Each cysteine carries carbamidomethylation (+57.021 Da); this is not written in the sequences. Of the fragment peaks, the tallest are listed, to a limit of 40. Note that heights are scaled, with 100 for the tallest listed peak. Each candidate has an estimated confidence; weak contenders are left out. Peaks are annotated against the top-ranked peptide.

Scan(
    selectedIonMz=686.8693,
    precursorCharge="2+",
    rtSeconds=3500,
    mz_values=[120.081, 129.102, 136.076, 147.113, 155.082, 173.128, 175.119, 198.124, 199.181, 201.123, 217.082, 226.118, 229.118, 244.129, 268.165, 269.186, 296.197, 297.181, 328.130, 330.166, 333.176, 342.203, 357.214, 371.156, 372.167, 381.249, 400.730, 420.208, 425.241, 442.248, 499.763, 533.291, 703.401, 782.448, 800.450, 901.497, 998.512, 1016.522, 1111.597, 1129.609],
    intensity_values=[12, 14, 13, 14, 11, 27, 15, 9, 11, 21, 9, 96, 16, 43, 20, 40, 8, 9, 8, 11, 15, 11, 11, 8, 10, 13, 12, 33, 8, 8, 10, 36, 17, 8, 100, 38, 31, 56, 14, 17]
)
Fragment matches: y1 = 147.113, y3 = 333.176, y4 = 420.208, y5 = 533.291, y7 = 703.401, y8 = 800.450, y8++ = 400.730, y9 = 901.497, y10 = 1016.522, y11 = 1129.609, b2 = 244.129, b3 = 357.214, y1-H2O = 129.102, y8-H2O = 782.448, y9-H2O++ = 442.248, y10-H2O = 998.512, y10-H2O++ = 499.763, y11-H2O = 1111.597, b2-H2O = 226.118, PG internal = 155.082, LS-CO internal = 173.128, LS internal = 201.123, DT internal = 217.082, ID internal = 229.118, PGI internal = 268.165, IDT internal = 330.166, IID internal = 342.203, DTPG internal = 371.156, PGIL internal = 381.249
Candidate peptides:
- [+43.0058]-SIIDTPGILSGEK: 99%
Chemical formula: C59H101N15O22 | Calculated mass: 1371.7246 Da | Bond coverage: 9 of 12 | Protein match: EH domain-containing protein 1 (EHD1, Q9H4M9) | Protein positions: 150-162 | Taxon: Homo sapiens | Residues whose order the peaks leave open: S1-I2, G7-I8, G11-E12

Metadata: The sample originates from Homo sapiens. Experimental condition: clinical group: histologically normal; time: adult; material: monocytes; extract: basic reversed-phase peptide fractionation; method: basic reversed-phase fractionation, LTQ Orbitrap Elite; fraction: 13. Precursor fragmentation: HCD.